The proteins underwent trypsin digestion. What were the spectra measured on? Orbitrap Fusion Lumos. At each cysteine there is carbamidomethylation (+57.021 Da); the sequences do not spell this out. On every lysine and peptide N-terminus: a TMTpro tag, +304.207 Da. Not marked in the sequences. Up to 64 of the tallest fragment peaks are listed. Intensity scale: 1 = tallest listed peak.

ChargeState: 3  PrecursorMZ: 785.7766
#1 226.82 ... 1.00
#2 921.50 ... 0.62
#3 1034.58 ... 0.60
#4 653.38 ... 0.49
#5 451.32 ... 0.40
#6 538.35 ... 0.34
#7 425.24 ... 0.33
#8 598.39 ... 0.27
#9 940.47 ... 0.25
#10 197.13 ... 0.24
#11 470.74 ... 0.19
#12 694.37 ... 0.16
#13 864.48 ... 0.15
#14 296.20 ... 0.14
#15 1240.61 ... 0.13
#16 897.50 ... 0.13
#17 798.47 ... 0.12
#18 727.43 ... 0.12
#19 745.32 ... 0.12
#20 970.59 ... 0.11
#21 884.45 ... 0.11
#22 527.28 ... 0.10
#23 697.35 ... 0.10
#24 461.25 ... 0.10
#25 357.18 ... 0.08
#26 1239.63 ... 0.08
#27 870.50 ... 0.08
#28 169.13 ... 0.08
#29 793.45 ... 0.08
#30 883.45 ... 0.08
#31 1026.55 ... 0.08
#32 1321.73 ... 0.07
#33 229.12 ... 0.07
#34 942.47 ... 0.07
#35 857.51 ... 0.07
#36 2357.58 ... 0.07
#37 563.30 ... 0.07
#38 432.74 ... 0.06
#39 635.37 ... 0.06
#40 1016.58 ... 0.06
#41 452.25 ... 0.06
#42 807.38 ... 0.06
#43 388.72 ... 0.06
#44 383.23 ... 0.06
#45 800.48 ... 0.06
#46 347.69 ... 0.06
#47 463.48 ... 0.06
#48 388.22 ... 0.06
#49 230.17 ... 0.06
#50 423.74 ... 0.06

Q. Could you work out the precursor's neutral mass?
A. M = (m/z − 1.00728) × 3 = 2354.308 Da.

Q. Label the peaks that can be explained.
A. 451.32 is y1, 538.35 is y2, 653.38 is y3, 897.50 is y5, 1026.55 is y6, 1321.73 is y9, 452.25 is b1, 694.37 is b3, 793.45 is b4, 864.48 is b5, 921.50 is b6, 1034.58 is b7, 635.37 is y3-H2O, 800.48 is b5-CH4SO, 857.51 is b6-CH4SO, 970.59 is b7-CH4SO, 1016.58 is b7-H2O, 169.13 is int(PV-CO), 197.13 is int(PV), 229.12 is int(EV), 296.20 is int(PVV), 357.18 is int(EVAG), 425.24 is int(PVVE)

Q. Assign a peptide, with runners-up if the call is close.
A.
1) M[+15.9949]IEVAGIPVVELMDSK | very high
Likely co-fragmented peptide: NDYSVGLADVFAAEFK (3+), giving 598.39 is y2, 697.35 is b3, 727.43 is y3, 798.47 is y4, 883.45 is b5, 940.47 is b6, 1239.63 is b9